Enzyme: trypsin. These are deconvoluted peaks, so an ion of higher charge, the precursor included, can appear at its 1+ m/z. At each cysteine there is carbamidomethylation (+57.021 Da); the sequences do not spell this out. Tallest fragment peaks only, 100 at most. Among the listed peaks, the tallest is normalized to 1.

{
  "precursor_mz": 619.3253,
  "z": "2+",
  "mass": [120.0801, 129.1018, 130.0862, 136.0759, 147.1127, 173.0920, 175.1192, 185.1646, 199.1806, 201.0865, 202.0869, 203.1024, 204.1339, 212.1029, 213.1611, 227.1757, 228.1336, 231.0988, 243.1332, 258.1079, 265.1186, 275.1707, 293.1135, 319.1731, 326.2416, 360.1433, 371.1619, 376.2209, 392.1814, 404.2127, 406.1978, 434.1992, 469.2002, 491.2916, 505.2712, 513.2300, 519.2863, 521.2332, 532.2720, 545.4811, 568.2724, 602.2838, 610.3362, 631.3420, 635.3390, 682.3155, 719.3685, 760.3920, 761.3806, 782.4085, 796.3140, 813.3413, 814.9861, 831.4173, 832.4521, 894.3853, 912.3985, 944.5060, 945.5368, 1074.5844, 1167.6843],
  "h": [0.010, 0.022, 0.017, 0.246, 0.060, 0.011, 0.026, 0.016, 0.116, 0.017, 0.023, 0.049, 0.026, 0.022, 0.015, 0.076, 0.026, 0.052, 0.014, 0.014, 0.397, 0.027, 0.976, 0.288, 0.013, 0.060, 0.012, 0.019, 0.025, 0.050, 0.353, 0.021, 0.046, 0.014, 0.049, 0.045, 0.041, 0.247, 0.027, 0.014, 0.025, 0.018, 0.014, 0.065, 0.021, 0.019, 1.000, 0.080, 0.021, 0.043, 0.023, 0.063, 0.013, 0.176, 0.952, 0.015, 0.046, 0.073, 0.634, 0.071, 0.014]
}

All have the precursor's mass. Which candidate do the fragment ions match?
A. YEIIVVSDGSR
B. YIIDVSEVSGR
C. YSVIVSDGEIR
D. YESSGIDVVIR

Best fit: A
Count the b and y ions that match: 11 for A, 4 for B, 2 for C and 4 for D.

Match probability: 0.99
Assigned peaks:
| m/z | ion |
|---|---|
| 136.0759 | Imm-Y |
| 175.1192 | y1+ |
| 185.1646 | internal IV-CO |
| 199.1806 | internal II-CO |
| 213.1611 | internal IV |
| 227.1757 | internal II |
| 243.1332 | internal EI |
| 265.1186 | a2+ |
| 293.1135 | b2+ |
| 319.1731 | y3+ |
| 326.2416 | internal IIV |
| 406.1978 | b3+ |
| 434.1992 | y4+ |
| 519.2863 | b4+ |
| 521.2332 | y5+ |
| 602.2838 | y6-H2O+ |
| 719.3685 | y7+ |
| 832.4521 | y8+ |
| 945.5368 | y9+ |
| 1074.5844 | y10+ |